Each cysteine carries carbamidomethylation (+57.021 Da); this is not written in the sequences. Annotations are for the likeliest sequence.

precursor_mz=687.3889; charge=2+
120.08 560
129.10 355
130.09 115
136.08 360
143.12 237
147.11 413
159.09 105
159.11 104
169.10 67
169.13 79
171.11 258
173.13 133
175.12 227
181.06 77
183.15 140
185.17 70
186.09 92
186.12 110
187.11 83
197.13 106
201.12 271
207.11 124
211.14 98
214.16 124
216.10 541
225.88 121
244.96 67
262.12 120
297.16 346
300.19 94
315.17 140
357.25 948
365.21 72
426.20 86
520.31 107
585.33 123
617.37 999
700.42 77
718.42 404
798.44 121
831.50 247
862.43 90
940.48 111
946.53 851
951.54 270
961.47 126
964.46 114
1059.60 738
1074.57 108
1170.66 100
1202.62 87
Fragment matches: 147.11 y1+ | 357.25 y3+ | 520.31 y4+ | 617.37 y5+ | 718.42 y6+ | 831.50 y7+ | 946.53 y8+ | 1059.60 y9+ | 187.11 b2+ | 315.17 b3+ | 129.10 y1-H2O+ | 130.09 y1-NH3+ | 585.33 y10-H2O++ | 169.10 b2-H2O+ | 297.16 b3-H2O+ | 159.11 a2+ | 183.15 internal PI-CO | 211.14 internal PI | 216.10 internal SQ | 136.08 Imm-Y
Interpretation: VSQIDITPYPIK
Certainty: 99%
Modifications: none
Calculated mass: 1372.7602 Da
Source protein: MD-2-related lipid-recognition domain-containing protein (LOC101249001, A0A3Q7E8A8)
Location: 43-54
Taxon: Solanum lycopersicum
Observed mass: 1372.763 Da

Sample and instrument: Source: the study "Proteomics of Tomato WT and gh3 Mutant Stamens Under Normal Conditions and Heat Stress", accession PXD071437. The sample was sourced from Solanum lycopersicum. Experimental condition: strain: Micro-Tom; material: stamens from 10 mm floral buds. Proteolytic enzyme: trypsin. MS instrument: Q Exactive.